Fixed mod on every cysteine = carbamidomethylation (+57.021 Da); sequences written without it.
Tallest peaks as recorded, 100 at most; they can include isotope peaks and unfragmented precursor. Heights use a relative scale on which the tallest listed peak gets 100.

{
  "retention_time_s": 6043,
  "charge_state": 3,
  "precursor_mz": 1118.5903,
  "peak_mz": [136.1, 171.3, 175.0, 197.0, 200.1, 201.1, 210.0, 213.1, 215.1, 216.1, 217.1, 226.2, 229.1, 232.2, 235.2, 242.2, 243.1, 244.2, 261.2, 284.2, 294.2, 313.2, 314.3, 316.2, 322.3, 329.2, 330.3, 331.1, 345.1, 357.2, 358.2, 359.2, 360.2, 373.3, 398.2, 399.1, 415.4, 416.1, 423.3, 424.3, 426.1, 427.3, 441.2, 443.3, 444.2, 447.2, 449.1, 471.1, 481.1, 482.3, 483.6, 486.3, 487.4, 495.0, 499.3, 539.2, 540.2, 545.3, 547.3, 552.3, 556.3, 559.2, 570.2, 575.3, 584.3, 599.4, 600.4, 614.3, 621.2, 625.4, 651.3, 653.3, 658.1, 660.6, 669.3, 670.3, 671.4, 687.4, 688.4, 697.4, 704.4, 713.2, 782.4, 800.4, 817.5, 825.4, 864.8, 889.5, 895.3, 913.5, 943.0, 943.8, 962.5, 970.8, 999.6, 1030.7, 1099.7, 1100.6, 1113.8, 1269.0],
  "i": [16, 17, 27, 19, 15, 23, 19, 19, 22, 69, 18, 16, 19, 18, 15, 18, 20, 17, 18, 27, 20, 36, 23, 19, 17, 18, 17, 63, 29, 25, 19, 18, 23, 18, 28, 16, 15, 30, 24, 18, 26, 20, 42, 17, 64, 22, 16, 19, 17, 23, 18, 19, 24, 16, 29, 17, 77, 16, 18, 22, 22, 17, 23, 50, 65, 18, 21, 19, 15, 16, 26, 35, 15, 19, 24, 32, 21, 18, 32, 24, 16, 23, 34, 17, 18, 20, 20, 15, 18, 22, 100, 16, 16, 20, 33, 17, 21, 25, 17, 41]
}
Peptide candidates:
1. NTDIMIEPTLEVIPNSVSSITHHQLPAALGR	99%
Mods: none
Theoretical neutral mass: 3352.7449 Da
Mass error: +1.2 ppm
Share of listed intensity explained: 37%
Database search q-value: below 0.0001
Protein: Uncharacterized protein (SPN3US_0031, G5DEC4)
Protein positions: 401-431
Species: Salmonella phage
Order not fixed by the main ion series: N1-T2, P8-L10, E11-V12, P14-T21
Marked peaks:
175.0,y1
215.1,y2-NH3
216.1,b2
232.2,y2
313.2,b3-H2O
331.1,b3
345.1,y3
416.1,y4
426.1,b4-H2O
444.2,b4
487.4,y5
575.3,b5
584.3,y6
670.3,b6-H2O
688.4,b6
697.4,y7
800.4,b7-NH3
817.5,b7
825.4,y8
943.0,y18²⁺
962.5,y9
999.6,y19²⁺
1099.7,y10
1100.6,a10
1113.8,y21²⁺
1269.0,y24²⁺

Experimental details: The sample was obtained from Salmonella phage SPN3US. Sample details: material: cells; medium: M9CA medium with glucose. Peptides were generated by digestion with trypsin. For these measurements the instrument was Orbitrap Fusion Lumos. Fragment m/z values are accurate only to about 0.5.